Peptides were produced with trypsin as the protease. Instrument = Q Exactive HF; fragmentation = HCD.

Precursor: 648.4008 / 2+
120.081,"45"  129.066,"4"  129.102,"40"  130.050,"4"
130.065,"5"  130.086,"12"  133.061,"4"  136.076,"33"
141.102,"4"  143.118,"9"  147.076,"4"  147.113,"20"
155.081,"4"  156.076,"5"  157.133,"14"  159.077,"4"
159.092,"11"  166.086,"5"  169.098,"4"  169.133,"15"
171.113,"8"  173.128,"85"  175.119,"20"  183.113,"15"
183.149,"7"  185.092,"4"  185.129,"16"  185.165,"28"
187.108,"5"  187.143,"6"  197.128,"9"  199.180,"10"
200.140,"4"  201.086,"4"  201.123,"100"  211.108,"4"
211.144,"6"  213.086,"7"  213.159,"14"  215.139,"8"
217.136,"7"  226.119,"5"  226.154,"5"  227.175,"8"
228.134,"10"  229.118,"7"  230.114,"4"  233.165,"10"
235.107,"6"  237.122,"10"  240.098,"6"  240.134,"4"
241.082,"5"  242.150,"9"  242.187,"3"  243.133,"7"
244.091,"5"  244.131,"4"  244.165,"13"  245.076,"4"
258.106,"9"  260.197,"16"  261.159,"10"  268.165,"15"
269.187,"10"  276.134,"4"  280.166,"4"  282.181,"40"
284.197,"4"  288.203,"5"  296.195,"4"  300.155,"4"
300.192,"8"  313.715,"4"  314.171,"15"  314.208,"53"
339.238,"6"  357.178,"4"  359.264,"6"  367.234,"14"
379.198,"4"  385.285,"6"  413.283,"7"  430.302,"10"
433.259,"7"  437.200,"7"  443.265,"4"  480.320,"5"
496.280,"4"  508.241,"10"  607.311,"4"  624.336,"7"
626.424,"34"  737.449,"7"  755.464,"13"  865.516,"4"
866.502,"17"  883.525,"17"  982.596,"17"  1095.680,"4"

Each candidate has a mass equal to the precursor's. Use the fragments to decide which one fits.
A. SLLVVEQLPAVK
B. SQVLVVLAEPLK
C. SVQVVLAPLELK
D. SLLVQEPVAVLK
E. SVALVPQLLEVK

D

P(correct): 99%
Peak labels:
- 129.10: y1-H2O
- 130.09: y1-NH3
- 147.11: y1
- 173.13: a2
- 183.11: b2-H2O
- 201.12: b2
- 242.19: y2-H2O
- 260.20: y2
- 268.17: internal PVA
- 284.20: internal AVL
- 296.20: b3-H2O
- 313.72: y6++
- 314.21: b3
- 357.18: internal VQE
- 359.26: y3
- 367.23: internal PVAV
- 430.30: y4
- 433.26: y8-H2O++
- 480.32: internal PVAVL
- 626.42: y6
- 737.45: y7-H2O
- 755.46: y7
- 865.52: y8-H2O
- 866.50: b8
- 883.53: y8
- 982.60: y9
- 1095.68: y10